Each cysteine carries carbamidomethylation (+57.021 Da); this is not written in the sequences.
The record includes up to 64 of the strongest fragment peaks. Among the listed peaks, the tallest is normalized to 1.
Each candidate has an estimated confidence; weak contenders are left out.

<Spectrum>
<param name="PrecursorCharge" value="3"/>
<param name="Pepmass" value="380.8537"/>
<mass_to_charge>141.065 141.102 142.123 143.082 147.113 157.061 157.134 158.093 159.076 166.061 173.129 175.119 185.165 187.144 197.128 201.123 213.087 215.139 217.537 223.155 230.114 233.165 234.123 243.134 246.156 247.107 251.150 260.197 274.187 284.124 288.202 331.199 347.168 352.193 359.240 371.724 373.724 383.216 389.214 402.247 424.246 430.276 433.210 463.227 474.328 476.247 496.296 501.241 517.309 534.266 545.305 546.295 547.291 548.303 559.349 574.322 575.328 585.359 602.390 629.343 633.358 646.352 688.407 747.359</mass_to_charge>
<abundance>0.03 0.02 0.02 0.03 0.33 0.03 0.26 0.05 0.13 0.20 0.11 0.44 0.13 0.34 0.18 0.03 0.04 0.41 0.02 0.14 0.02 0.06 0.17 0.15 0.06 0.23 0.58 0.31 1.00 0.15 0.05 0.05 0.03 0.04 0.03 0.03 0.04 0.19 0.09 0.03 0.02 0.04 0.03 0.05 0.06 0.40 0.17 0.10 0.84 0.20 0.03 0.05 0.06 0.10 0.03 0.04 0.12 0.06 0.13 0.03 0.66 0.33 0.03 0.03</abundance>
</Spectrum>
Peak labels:
158.093 y(1)-NH3
175.119 y(1)
223.155 a(2)
230.114 y(4)-NH3++
251.150 b(2)
274.187 y(2)
284.124 int. PDA
389.214 y(3)
463.227 b(4)
476.247 y(4)
534.266 b(5)
Best candidate: IHPDAMSDVR (near certain, 99%)
Molecular formula: C47H77N15O16S; Calculated mass: 1139.5393 Da; Intensity explained: 32%; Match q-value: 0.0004; Organism: Caenorhabditis elegans; Measured neutral mass: 1139.539 Da; Order not fixed by the main ion series: I1-H2, P3-D4

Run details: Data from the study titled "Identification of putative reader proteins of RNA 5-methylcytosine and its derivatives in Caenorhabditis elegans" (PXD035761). The sample derives from Caenorhabditis elegans. RNA pulldown study to find proteins that read 5-methylcytosine (m5C) and its oxidised derivatives (hm5C, hm5Cm, f5C) in C. elegans. Biotinylated RNA baits carrying modified cytosines in single-strand, double-strand and loop contexts were incubated with whole-worm lysates from gravid adults, with beads-only and unmodified-C baits as controls, in biological triplicate. Protease used: trypsin. Source instrument: Q Exactive. Where isotope peaks gave a fragment's charge, it was converted to its singly charged m/z.